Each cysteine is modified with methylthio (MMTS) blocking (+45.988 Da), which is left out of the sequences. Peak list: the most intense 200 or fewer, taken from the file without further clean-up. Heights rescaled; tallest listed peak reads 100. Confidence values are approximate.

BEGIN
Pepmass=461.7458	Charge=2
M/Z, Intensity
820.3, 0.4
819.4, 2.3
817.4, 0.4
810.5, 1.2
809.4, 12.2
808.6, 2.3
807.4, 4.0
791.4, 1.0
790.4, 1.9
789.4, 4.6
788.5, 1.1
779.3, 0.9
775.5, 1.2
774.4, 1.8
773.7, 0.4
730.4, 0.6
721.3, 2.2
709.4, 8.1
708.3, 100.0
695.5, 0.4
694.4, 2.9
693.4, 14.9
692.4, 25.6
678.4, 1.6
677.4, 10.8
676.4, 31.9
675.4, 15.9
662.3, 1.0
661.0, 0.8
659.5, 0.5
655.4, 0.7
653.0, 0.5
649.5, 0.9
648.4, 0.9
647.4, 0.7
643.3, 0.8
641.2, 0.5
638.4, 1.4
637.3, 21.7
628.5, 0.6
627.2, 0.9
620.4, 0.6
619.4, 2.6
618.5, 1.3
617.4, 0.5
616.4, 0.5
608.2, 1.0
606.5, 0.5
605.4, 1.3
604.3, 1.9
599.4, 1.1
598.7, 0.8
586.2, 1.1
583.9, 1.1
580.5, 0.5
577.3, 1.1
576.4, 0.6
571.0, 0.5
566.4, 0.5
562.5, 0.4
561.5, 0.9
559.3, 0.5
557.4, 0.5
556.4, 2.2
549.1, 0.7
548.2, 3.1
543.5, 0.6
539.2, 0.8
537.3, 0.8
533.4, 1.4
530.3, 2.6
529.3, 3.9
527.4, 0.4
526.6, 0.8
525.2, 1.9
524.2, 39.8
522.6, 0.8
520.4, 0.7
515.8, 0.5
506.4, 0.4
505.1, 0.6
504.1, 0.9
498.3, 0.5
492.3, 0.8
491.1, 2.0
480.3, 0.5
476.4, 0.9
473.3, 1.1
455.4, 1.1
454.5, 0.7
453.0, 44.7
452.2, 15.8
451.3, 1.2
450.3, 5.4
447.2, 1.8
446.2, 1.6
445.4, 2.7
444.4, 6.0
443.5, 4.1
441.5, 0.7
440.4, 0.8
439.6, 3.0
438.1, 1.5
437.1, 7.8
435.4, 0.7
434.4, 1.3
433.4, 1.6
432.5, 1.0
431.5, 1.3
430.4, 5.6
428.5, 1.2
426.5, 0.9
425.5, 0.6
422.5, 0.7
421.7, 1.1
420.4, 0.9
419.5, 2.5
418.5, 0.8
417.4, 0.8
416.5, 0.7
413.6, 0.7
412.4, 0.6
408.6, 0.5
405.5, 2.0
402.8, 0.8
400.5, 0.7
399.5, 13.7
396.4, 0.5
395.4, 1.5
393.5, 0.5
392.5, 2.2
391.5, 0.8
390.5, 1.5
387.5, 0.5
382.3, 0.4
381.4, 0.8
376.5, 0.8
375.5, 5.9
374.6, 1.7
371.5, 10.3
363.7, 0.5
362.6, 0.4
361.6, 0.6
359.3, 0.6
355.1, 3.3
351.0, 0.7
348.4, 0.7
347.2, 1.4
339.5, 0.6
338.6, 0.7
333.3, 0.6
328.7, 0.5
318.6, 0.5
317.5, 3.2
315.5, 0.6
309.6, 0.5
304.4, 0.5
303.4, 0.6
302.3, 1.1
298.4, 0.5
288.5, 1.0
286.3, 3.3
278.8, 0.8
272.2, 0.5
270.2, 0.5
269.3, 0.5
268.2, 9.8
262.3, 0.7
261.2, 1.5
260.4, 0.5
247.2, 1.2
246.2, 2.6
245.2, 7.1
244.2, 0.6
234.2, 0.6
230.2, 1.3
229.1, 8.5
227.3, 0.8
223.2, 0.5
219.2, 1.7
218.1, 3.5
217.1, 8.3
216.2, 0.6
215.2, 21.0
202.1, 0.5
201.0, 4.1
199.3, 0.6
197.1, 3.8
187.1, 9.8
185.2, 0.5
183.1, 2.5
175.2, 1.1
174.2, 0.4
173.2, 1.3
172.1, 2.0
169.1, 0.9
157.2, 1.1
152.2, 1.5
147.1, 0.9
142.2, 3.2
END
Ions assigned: y4 524.2 | y5 637.3 | y6 708.3 | y7 809.4 | b2 215.2 | b3 286.3 | b5 548.2 | y5-H2O 619.4 | b2-H2O 197.1 | b3-H2O 268.2 | a2 187.1 | p-H2O^2 453.0 | y4 isotope 525.2 | b5 isotope 549.1 | y5-H2O isotope 620.4 | y5 isotope 638.4 | y6 isotope 709.4 | y7 isotope 810.5
Best candidate: ITAICSLR, 99%
Elemental formula: C38H71N11O11S2; Theoretical neutral mass: 921.4776 Da; Mass error: -0.6 ppm; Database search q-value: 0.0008; Protein's organism: Bemisia tabaci

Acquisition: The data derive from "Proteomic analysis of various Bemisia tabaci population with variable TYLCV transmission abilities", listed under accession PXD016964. Derived from Bemisia tabaci. Sample conditions: material: whole adult insects; medium: cotton seedlings. Proteolysis was carried out with trypsin. Instrument | LTQ Orbitrap Velos. Fragments were measured at unit resolution, so match them within 0.5 m/z.